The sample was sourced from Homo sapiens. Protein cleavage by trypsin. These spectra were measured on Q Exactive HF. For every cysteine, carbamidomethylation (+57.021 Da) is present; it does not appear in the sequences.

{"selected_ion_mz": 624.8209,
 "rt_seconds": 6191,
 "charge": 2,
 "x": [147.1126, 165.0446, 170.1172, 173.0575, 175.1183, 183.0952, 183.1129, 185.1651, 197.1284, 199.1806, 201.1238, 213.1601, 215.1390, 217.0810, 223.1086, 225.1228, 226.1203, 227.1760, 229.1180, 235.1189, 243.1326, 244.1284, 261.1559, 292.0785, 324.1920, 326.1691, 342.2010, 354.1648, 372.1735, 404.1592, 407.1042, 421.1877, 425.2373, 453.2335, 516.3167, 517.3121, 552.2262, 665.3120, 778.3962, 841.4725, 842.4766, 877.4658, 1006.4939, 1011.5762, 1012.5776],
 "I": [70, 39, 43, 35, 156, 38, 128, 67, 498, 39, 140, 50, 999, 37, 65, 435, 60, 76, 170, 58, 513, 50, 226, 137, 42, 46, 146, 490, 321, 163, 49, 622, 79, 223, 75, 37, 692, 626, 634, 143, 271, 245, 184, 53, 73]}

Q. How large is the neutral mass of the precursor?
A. Taking the proton mass 1.00728 off the m/z and then multiplying by 2 gives 1247.627 Da.

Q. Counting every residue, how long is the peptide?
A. Residue count: 10.

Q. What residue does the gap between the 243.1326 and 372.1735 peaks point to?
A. Between the peaks lies a gap of 129.0409, matching glutamate (E), for which the residue mass is 129.0426.

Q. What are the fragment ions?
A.
147.1126: y1
261.1559: y2
421.1877: y3
552.2262: y4
665.3120: y5
778.3962: y6
877.4658: y7
1006.4939: y8
243.1326: b2
372.1735: b3
244.1284: y2-NH3
404.1592: y3-NH3
225.1228: b2-H2O
354.1648: b3-H2O
453.2335: b4-H2O
215.1390: a2
185.1651: int VL-CO
199.1806: int LL-CO
201.1238: int EV-CO
213.1601: int VL
227.1760: int LL
229.1180: int EV
292.0785: int MC
324.1920: int LEV-H2O
342.2010: int LEV

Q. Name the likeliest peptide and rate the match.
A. ELEVLLMCNK
Estimated probability: 99%

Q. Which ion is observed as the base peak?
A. m/z 215.1390 is assigned as a2, that is, the first 2 residues (EL), charge 1+, minus CO.

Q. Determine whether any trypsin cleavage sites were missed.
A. Zero missed sites.

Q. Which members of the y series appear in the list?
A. y1, y2, y3, y4, y5, y6, y7 and y8.

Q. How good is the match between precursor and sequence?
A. The mass error is +1.5 ppm, as the calculated m/z is 624.8200.